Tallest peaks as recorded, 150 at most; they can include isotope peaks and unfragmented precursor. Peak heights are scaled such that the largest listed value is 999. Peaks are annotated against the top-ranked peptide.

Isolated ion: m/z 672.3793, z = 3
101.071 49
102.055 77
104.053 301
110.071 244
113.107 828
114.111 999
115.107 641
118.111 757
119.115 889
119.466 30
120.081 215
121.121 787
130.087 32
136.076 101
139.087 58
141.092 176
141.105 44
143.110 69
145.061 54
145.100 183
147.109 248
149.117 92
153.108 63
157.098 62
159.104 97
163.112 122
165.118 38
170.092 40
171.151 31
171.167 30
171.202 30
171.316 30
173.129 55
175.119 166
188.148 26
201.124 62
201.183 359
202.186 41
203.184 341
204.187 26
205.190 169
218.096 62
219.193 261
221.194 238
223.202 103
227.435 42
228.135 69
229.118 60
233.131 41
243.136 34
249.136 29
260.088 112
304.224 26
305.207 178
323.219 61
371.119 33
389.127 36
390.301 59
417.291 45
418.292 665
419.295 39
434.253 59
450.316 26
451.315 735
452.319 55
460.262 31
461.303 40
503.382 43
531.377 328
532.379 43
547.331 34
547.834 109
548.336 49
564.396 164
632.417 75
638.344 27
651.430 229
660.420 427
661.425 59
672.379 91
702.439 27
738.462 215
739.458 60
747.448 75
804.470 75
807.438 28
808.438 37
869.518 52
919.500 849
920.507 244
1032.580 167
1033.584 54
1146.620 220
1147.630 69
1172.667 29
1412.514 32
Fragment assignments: 451.32 y1 +K[iTRAQ8plex], 564.40 y2 +I, 651.43 y3 +S, 738.46 y4 +S, 418.29 b1 +[iTRAQ8plex]-L, 531.38 b2 +L, 660.42 b3 +E, 747.45 b4 +S, 804.47 b5 +G, 919.50 b6 +D, 1032.58 b7 +L, 1146.62 b8 +N, 390.30 a1, 503.38 a2, 632.42 a3, 672.38 prec^3+, 145.06 internal SG, 173.13 internal SI-28, 201.12 internal SI, 228.14 internal LN, 229.12 internal DL, 260.09 internal SGD, 389.13 internal ESGD, 102.06 immonium E, 104.05 immonium M, 113.11 tag reporter, 114.11 tag reporter, 115.11 tag reporter, 118.11 tag reporter, 119.12 tag reporter, 121.12 tag reporter, 419.30 b1 M+1, 452.32 y1 M+1, 532.38 b2 M+1, 661.43 b3 M+1, 920.51 b6 M+1, 1033.58 b7 M+1, 1147.63 b8 M+1
Top candidate: [iTRAQ8plex]-LLESGDLNMSSIK[iTRAQ8plex] (secure)
PTMs: an iTRAQ 8-plex tag on the N-terminus and an iTRAQ 8-plex tag on K13 | Theoretical neutral mass: 2014.1230 Da | Mass error: -3.4 ppm | Matched intensity: 68% | Measured neutral mass: 2014.116 Da | Residues whose order the peaks leave open: none

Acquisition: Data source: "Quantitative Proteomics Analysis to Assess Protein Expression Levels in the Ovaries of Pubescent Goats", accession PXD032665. The sample originates from Capra hircus. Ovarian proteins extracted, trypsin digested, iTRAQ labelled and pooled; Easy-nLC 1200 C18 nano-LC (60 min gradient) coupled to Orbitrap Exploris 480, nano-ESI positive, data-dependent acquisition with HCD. Digestion enzyme: trypsin.